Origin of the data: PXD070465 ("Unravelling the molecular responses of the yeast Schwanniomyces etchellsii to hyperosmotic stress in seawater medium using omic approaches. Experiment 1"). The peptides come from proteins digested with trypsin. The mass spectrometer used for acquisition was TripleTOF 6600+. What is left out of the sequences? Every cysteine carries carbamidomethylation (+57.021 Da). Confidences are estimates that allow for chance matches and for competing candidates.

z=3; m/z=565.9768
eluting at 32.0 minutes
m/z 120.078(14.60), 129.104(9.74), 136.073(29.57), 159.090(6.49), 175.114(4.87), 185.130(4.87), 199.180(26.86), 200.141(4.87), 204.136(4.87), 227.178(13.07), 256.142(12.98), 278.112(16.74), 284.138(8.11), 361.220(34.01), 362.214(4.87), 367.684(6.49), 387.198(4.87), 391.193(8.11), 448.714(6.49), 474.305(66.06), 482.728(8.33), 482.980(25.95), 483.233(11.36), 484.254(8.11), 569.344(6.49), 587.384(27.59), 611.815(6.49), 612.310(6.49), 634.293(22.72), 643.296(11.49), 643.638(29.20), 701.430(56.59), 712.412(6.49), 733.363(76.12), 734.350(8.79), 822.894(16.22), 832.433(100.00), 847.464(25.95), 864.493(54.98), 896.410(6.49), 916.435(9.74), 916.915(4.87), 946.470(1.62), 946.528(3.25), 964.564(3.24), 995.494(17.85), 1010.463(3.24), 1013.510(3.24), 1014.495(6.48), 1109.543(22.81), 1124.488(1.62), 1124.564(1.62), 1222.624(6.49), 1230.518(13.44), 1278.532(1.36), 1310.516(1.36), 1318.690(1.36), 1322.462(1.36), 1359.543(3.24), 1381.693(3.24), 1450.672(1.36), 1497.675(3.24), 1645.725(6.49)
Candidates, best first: {"TNRFDVVYNLLSVR": 0.99}
Theoretical neutral mass: 1694.9104 Da; Matched intensity: 58%; Backbone bonds with an ion: 7 of 13; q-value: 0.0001; Order not fixed by the main ion series: T1-D5, S12-R14
Explained peaks:
* 278.11 = int. YN
* 361.22 = y3
* 474.31 = y4
* 587.38 = y5
* 611.82 = b10 2+
* 634.29 = b5
* 701.43 = y6
* 733.36 = b6
* 832.43 = b7
* 847.46 = y7-NH3
* 864.49 = y7
* 946.53 = y8-NH3
* 995.49 = b8
* 1109.54 = b9
* 1222.62 = b10
* 1318.69 = b11-NH3